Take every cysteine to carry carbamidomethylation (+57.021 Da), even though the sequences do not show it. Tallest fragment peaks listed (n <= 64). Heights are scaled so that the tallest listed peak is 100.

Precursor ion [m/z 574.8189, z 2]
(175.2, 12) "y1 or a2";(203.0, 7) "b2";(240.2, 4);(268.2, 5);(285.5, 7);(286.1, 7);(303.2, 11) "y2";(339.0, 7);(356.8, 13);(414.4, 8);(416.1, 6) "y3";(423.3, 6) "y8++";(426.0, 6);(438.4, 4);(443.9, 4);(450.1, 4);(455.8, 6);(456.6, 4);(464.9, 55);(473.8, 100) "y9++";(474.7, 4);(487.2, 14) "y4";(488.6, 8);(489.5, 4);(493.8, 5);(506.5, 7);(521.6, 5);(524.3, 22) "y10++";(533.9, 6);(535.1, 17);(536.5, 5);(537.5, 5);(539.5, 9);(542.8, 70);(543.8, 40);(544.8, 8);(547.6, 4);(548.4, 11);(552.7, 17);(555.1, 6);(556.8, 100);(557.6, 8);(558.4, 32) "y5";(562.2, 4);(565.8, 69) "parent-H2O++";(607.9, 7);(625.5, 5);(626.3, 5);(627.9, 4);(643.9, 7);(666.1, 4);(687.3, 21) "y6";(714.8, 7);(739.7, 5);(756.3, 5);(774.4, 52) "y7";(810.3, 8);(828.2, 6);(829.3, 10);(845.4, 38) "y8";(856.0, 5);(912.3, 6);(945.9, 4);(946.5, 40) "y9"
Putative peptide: TTTASEAALKR
Est. probability: 99%
PTMs: none
Precursor mass error: +3.1 ppm
Explained intensity: 43%
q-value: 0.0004
Neutral mass: 1147.623 Da
Residues the ladder does not order: K10-R11

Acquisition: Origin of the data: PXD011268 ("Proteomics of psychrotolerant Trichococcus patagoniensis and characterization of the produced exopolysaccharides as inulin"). Species of origin: Trichococcus patagoniensis. Peptides were generated by digestion with trypsin. Acquired on LTQ Orbitrap with CID. Expect fragment mass errors of up to 0.5 m/z.